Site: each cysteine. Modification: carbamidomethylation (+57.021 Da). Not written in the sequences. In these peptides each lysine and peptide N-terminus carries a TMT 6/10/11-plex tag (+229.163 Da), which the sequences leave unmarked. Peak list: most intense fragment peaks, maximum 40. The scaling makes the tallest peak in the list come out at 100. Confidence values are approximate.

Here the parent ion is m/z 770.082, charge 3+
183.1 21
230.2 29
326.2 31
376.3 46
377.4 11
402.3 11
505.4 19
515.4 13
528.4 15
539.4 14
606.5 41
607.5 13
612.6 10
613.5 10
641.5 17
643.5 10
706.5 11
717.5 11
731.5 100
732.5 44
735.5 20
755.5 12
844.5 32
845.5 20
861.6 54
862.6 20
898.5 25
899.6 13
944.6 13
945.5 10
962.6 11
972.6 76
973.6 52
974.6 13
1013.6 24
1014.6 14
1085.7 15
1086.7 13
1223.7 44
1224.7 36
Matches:
- GDITDIQIPLDYETEK (99%)
Modified residues: only the fixed ones | Monoisotopic mass: 2307.2252 Da | Matched intensity: 71% | Backbone bonds with an ion: 12 of 15 | Protein's organism: Homo sapiens | Neutral mass: 2307.224 Da | Order taken from the database: G1-D2, T4-D5, P9-L10
Peak identities: 376.3 is y1 | 505.4 is y2 | 606.5 is y3 | 735.5 is y4 | 898.5 is y5 | 1013.6 is y6 | 1223.7 is y8 | 612.6 is y8++ | 402.3 is b2 | 515.4 is b3 | 731.5 is b5 | 844.5 is b6 | 972.6 is b7 | 1085.7 is b8 | 717.5 is y4-H2O | 944.6 is a7 | 377.4 is y1 M+1 | 607.5 is y3 M+1 | 732.5 is b5 M+1 | 845.5 is b6 M+1 | 899.6 is y5 M+1 | 973.6 is b7 M+1 | 1014.6 is y6 M+1 | 1224.7 is y8 M+1

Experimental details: The biological source of the sample is Homo sapiens. For digestion, trypsin was used. For these measurements the instrument was Orbitrap Fusion and fragmentation was done by HCD. Expect fragment mass errors of up to 0.5 m/z.